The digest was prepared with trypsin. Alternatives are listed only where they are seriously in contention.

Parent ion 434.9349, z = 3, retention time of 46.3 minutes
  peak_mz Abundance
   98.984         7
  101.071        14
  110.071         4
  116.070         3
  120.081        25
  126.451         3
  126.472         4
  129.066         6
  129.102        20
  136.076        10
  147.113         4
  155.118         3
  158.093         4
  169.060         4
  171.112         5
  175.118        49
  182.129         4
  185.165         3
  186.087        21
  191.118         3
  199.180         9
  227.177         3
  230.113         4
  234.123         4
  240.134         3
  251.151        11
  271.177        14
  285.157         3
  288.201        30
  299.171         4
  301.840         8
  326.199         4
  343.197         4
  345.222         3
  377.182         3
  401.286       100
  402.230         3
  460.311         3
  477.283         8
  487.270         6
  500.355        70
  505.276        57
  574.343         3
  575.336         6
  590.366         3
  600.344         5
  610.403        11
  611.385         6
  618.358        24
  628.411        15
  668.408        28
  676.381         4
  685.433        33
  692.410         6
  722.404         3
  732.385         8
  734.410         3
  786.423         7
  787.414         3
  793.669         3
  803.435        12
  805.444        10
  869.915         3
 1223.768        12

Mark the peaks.
101.07 is Imm-Q; 120.08 is Imm-F; 129.07 is internal GA; 158.09 is y1-NH3+; 171.11 is internal LG; 175.12 is y1+; 186.09 is internal GQ; 230.11 is internal TGA; 271.18 is y2-NH3+; 285.16 is internal GQV; 288.20 is y2+; 299.17 is internal LGQ; 343.20 is internal TGAL; 377.18 is internal FTGA; 401.29 is y3+; 477.28 is a5+; 487.27 is b5-H2O+; 500.36 is y4+; 505.28 is b5+; 590.37 is a6+; 600.34 is b6-H2O+; 611.39 is y5-NH3+; 618.36 is b6+; 628.41 is y5+; 668.41 is y6-NH3+; 685.43 is y6+; 803.44 is b8+

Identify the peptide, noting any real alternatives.
1. KFTGALGQVLIR [0.99]

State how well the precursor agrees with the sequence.
Compared with the calculated m/z (434.9346), the error amounts to +0.7 ppm.

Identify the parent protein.
Sm protein F (SMACR_02352, A0A8S8ZX96), residues 56 to 67.

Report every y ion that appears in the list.
y1, y2, y3, y4, y5 and y6.

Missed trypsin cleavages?
1 (after K1).